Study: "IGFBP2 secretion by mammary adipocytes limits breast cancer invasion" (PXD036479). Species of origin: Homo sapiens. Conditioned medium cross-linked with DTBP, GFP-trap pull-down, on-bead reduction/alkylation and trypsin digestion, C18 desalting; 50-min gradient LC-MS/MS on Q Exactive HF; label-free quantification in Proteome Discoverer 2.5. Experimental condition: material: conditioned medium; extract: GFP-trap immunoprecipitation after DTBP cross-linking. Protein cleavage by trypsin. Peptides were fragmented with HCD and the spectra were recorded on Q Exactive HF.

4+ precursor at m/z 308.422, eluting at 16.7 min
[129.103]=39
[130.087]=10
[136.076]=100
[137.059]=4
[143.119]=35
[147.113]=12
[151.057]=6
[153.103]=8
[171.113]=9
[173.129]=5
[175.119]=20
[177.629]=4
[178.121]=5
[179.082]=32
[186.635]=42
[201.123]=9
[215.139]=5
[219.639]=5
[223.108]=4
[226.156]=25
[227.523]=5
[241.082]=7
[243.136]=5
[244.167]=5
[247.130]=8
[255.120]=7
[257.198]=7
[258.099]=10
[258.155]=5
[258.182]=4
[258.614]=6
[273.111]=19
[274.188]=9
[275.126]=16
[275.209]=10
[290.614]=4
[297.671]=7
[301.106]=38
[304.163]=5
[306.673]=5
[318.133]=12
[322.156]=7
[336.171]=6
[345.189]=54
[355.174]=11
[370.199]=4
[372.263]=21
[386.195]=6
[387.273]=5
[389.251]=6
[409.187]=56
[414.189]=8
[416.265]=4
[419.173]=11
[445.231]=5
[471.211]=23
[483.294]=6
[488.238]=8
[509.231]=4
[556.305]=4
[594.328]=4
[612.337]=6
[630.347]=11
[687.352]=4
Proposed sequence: (carb)-HHLGLEEPKK
Confidence in the match: 60%
Close rivals: other (confidence 40%)
Measured neutral mass: 1229.659 Da
Interpreted peaks: 147.113 -> y1; 275.209 -> y2; 372.263 -> y3; 186.635 -> y3++; 630.347 -> y5; 318.133 -> b2; 488.238 -> b4; 129.103 -> y1-H2O; 130.087 -> y1-NH3; 257.198 -> y2-H2O; 258.182 -> y2-NH3; 178.121 -> y3-NH3++; 483.294 -> y4-H2O; 612.337 -> y5-H2O; 306.673 -> y5-H2O++; 304.163 -> parent-NH3++++